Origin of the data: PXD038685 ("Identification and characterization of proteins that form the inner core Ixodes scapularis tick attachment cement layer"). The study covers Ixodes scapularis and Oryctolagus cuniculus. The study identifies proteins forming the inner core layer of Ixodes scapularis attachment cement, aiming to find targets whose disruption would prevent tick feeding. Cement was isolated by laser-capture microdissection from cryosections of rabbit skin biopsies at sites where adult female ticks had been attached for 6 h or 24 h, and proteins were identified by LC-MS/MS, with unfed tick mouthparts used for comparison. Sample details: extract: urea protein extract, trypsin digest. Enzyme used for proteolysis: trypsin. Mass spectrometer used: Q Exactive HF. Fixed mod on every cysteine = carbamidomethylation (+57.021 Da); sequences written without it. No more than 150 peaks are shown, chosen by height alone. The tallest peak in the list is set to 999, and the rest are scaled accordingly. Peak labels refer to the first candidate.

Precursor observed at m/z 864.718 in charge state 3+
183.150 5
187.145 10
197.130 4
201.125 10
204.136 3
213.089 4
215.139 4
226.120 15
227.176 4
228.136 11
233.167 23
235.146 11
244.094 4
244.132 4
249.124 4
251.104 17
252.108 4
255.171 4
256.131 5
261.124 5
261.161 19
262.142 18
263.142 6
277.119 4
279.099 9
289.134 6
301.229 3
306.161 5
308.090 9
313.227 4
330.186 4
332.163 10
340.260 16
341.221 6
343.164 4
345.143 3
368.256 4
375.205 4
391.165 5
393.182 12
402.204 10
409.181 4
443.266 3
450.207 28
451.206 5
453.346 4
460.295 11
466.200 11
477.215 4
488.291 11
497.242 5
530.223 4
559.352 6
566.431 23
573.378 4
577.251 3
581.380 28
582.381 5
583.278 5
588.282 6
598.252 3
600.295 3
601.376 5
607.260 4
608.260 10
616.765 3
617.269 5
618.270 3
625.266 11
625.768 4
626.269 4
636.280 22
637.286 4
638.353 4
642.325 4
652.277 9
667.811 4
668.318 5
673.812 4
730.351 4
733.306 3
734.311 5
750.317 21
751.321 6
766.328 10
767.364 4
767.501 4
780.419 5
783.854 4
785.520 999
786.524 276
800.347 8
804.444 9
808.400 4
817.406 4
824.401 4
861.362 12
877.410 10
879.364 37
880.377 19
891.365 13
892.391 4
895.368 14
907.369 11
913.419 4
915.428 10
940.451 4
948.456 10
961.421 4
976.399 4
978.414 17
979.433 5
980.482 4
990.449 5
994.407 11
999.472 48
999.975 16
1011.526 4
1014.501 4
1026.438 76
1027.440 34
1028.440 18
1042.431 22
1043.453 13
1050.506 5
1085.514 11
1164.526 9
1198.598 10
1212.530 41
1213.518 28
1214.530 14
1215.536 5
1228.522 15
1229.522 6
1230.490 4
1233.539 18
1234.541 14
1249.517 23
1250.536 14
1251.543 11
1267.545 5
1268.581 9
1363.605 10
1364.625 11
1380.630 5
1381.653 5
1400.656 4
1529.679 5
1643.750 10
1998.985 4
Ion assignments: 262.14 is y2, 393.18 is y3, 450.21 is y4, 636.28 is y5, 750.32 is y6, 879.36 is y7, 1026.44 is y8, 1212.53 is y9, 279.10 is b2, 907.37 is b8, 994.41 is b9, 1267.55 is b12, 1380.63 is b13, 783.85 is b14^2, 244.13 is y2-H2O, 733.31 is y6-NH3, 861.36 is y7-H2O, 598.25 is y9-NH3^2, 976.40 is b9-H2O, 1249.52 is b12-H2O, 625.27 is b12-H2O^2, 251.10 is a2, 252.11 is a2 M+1, 451.21 is y4 M+1, 625.77 is b12-H2O^2 M+1, 626.27 is b12-H2O^2 M+2, 637.29 is y5 M+1, 751.32 is y6 M+1, 1027.44 is y8 M+1, 1028.44 is y8 M+2
Possible identities:
  DYM[Oxidation]SGHSLSTATLWFENWGMDK (90%)
Elemental formula: C115H162N28O37S2
Matched intensity: 17%
Bond coverage: 12 of 21
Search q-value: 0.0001
From protein: Hemelipoglycoprotein, putative (IscW_ISCW021709, B7Q406)
Taxon: Ixodes scapularis
Stretches of unproven order: D1-Y2, M3-L8, T10-T12, D21-K22